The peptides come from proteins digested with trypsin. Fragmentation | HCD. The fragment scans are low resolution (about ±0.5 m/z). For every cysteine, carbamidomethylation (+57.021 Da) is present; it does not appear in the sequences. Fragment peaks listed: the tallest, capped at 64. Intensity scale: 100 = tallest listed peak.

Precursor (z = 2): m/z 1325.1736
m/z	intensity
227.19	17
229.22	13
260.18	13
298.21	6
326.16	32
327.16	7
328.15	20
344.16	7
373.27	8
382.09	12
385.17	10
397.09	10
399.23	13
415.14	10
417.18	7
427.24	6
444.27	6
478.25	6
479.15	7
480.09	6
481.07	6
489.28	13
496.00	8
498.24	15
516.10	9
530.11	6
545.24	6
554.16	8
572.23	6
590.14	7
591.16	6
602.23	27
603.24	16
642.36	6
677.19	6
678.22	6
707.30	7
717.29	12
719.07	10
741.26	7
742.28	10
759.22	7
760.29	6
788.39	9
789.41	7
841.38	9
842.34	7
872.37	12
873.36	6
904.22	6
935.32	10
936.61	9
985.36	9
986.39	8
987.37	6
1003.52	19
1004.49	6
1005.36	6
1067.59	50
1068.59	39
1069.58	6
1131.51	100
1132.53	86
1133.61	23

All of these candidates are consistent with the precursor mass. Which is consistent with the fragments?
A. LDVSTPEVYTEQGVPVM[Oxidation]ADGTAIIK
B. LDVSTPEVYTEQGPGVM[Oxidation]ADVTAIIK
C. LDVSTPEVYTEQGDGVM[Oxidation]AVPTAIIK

The answer is LDVSTPEVYTEQGVPVM[Oxidation]ADGTAIIK, option A.

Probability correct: 0.99
Assignments:
260.18 y2
328.15 b3
373.27 y3
397.09 b4-H2O
415.14 b4
427.24 y4-NH3
444.27 y4
498.24 b5-H2O
516.10 b5
545.24 y5
602.23 y6
717.29 y7
742.28 b7
788.39 y8
841.38 b8
935.32 y9
1067.59 y20++
1131.51 y11
1132.53 y11 M+1